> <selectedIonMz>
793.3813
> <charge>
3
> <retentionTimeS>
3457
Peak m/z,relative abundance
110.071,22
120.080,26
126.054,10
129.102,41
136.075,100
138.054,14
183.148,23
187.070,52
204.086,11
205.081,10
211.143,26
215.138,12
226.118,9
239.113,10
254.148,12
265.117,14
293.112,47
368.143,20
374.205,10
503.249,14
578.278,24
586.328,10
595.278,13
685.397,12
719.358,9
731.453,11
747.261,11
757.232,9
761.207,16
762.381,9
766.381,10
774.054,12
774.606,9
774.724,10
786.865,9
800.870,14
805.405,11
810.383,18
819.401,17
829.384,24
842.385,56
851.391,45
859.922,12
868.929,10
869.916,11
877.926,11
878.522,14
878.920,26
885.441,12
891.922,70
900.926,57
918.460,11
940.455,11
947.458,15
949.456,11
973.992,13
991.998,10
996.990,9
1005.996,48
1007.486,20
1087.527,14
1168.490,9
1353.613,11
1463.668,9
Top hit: GRTTGIVM(+15.99)DSGDGVTHTVPIYEG (prob. 90%)
Chemical formula: C100H160N28O37S
Calculated mass: 2377.1220 Da
Precursor error: +0.0 ppm
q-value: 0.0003
Observed mass: 2377.122 Da
Order taken from the database: G1-I6, M8-D9, S10-T15, E22-G23
Peak annotations:
136.08: immonium Y
891.92: b18-H2O²⁺
900.93: b18²⁺
842.39: b17-H2O²⁺
187.07: y2-H2O
1006.00: b20²⁺
293.11: internal-YE
851.39: b17²⁺
211.14: internal-PI
578.28: y5
183.15: internal-PI-CO
110.07: immonium H
368.14: y3
947.46: b9
265.12: internal-YE-CO
1087.53: b21²⁺
800.87: b16²⁺
503.25: internal-PIYE
685.40: b7
940.46: b19-H2O²⁺
949.46: b19²⁺
205.08: y2
239.11: internal-TH
374.21: internal-PIY
586.33: b6
1463.67: b15
996.99: b20-H2O²⁺

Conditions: Sample species: Homo sapiens. These peptides were analyzed without prior protease digestion. Precursors were fragmented using HCD; instrument: LTQ Orbitrap.